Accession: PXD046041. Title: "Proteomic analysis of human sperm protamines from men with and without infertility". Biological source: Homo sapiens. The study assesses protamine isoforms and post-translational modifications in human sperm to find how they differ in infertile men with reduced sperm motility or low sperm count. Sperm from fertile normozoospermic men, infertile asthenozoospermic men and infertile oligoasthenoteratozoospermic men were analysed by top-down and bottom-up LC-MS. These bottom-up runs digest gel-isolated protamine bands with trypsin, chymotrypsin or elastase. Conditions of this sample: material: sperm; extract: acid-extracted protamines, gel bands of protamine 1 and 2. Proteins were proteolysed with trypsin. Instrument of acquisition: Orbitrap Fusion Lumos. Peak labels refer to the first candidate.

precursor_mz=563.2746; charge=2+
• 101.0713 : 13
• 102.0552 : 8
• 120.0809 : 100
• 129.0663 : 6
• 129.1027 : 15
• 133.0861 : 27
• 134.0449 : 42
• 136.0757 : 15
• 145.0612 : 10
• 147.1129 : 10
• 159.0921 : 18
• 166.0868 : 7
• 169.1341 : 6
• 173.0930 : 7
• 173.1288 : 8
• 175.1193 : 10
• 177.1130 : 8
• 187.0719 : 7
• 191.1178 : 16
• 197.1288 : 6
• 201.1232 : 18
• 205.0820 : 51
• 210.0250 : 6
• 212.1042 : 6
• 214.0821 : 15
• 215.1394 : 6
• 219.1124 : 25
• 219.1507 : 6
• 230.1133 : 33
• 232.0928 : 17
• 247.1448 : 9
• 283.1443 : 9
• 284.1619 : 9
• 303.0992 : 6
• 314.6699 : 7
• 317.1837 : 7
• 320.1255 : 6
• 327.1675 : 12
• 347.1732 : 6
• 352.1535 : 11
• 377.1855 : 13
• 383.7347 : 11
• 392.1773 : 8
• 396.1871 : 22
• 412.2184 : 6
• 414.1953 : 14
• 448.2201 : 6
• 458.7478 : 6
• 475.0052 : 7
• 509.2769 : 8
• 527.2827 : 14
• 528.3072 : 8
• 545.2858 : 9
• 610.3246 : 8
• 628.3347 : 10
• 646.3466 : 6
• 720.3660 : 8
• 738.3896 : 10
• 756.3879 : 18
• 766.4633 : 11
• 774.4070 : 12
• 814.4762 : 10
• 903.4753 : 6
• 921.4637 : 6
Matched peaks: 134.0449 (y1), 205.0820 (y2), 352.1535 (y3), 145.0612 (b2), 232.0928 (b3), 545.2858 (b6), 646.3466 (b7), 774.4070 (b8), 921.4637 (b9), 187.0719 (y2-H2O), 214.0821 (b3-H2O), 327.1675 (b4-H2O), 414.1953 (b5-H2O), 527.2827 (b6-H2O), 628.3347 (b7-H2O), 756.3879 (b8-H2O), 173.1288 (internal-SL-CO), 191.1178 (internal-FA-CO), 197.1288 (internal-LT-H2O), 201.1232 (internal-SL), 212.1042 (internal-TQ-H2O), 215.1394 (internal-LT), 219.1124 (internal-FA), 230.1133 (internal-TQ), 347.1732 (internal-QFA), 377.1855 (internal-TQF), 448.2201 (internal-TQFA), 101.0713 (immonium Q), 120.0809 (immonium F)
Suggested sequence: SGSLSLTQFAD
Est. probability: 99%
Formula: C48H76N12O19
Calculated mass: 1124.5350 Da
Matched intensity: 61%
Species: Homo sapiens
Cleavage: one end was not made by the enzyme
Stretches of unproven order: S1-G2, L4-L6